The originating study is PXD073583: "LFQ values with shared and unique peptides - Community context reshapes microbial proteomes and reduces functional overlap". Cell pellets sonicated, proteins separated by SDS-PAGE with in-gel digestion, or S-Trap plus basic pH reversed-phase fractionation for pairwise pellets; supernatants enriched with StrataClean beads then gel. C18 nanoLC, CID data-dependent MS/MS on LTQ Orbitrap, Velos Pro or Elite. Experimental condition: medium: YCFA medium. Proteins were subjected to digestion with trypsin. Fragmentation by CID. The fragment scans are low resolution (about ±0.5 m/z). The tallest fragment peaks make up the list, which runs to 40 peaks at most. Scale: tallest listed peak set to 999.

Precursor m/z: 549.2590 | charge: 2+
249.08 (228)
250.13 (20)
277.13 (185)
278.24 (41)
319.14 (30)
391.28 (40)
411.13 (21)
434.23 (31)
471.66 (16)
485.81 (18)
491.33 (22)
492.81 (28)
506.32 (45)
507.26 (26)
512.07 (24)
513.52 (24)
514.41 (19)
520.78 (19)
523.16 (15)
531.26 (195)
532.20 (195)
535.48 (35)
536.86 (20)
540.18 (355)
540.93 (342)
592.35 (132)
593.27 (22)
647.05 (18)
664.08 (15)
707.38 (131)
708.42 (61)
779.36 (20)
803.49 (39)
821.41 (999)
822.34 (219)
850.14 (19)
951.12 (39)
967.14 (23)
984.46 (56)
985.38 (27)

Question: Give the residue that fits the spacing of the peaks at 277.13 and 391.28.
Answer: Subtraction gives 114.15, which matches the residue mass of asparagine (N) (114.04).

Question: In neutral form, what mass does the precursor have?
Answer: Multiplying (m/z − 1.00728) by 2 gives a neutral mass of 1096.503 Da.

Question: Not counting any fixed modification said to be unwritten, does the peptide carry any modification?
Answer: No, there is none to report.

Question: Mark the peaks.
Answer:
* 319.14 = y(3)
* 434.23 = y(4)
* 592.35 = y(6)
* 707.38 = y(7)
* 821.41 = y(8)
* 411.13 = y(8)^2+
* 984.46 = y(9)
* 492.81 = y(9)^2+
* 277.13 = b(2)
* 391.28 = b(3)
* 506.32 = b(4)
* 779.36 = b(7)
* 803.49 = y(8)-H2O
* 249.08 = a(2)
* 540.18 = prec-H2O^2+
* 593.27 = y(6) M+1
* 708.42 = y(7) M+1
* 822.34 = y(8) M+1
* 985.38 = y(9) M+1

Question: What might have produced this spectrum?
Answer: LYNDGTDATK
P(correct): 99%
Next best: none

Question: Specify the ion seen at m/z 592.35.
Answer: The annotation at m/z 592.35 is y(6), which stands for the last 6 residues (GTDATK), charge 1+.